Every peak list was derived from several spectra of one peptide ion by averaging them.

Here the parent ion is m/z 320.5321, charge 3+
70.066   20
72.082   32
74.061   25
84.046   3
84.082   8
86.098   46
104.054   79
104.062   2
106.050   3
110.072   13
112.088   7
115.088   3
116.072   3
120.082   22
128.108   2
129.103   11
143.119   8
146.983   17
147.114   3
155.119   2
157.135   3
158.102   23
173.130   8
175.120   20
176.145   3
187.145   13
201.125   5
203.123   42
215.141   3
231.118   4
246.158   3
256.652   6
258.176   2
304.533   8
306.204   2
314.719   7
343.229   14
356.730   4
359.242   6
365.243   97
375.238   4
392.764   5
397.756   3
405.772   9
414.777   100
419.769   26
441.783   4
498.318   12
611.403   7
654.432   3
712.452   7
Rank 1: MVTIRLAR, 99%
Molecular formula: C41H78N14O10S
Share of listed intensity explained: 71%
Protein's organism: Escherichia coli
Order taken from the database: none
Explained peaks:
mz,ion
414.777,y7^2
365.243,y6^2
104.054,imm M
86.098,imm L/I
203.123,a2
72.082,imm V
74.061,imm T
175.120,y1
187.145,int TI-28
498.318,y4-17
405.772,y7-18^2
173.130,int VT-28
611.403,y5-17
112.088,imm R-17
314.719,y5^2
712.452,y6-17
359.242,y3
201.125,int VT
356.730,y6-17^2
231.118,b2
246.158,y2
215.141,int TI
258.176,y4^2
306.204,y5-17^2

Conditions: Species sampled: Escherichia coli. These are HCD spectra.